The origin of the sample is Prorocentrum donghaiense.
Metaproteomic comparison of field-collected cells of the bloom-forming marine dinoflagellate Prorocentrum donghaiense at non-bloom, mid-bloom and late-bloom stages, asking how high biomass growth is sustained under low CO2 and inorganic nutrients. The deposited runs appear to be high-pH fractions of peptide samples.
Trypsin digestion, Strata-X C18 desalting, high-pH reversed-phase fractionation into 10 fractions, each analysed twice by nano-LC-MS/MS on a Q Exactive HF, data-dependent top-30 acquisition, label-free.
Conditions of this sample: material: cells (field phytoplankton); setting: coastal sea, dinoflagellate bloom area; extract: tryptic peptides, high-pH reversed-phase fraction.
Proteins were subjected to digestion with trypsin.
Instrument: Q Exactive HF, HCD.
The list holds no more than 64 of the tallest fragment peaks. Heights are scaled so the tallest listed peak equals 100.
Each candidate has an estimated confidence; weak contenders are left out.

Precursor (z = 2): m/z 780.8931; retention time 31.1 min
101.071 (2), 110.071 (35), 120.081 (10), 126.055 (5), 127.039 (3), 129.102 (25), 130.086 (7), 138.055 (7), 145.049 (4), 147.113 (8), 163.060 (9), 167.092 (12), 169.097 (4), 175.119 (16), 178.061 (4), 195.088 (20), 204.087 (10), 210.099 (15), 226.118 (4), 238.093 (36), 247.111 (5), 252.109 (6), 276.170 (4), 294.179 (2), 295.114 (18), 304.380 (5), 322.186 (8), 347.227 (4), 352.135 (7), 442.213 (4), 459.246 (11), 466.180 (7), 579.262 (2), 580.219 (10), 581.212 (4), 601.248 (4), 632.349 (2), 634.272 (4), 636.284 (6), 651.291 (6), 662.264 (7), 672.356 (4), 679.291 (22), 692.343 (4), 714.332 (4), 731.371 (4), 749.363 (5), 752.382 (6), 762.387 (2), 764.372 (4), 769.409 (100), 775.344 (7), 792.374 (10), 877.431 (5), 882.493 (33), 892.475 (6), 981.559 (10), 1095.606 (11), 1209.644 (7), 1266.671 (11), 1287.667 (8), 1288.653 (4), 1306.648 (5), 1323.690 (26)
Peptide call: [+43.0058]-GHGGNNVIPNVHFR
How sure: 0.90
Formula: C67H101N25O19
Calculated mass: 1559.7706 Da
Mass error: +0.7 ppm
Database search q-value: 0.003
Precursor neutral mass: 1559.772 Da
Peaks accounted for:
| m/z | ion |
|---|---|
| 110.07 | imm H |
| 120.08 | imm F |
| 167.09 | int. HG-CO |
| 175.12 | y1 |
| 195.09 | int. HG |
| 210.10 | a2 |
| 238.09 | b2 |
| 252.11 | int. HGG |
| 295.11 | b3 |
| 322.19 | y2 |
| 352.14 | b4 |
| 442.21 | y3-NH3 |
| 459.25 | y3 |
| 466.18 | b5 |
| 580.22 | b6 |
| 651.29 | a7 |
| 662.26 | b7-NH3 |
| 672.36 | y5 |
| 679.29 | b7 |
| 752.38 | y6-NH3 |
| 769.41 | y6 |
| 775.34 | b8-NH3 |
| 792.37 | b8 |
| 882.49 | y7 |
| 981.56 | y8 |
| 1095.61 | y9 |
| 1209.64 | y10 |
| 1266.67 | y11 |
| 1306.65 | y12-NH3 |
| 1323.69 | y12 |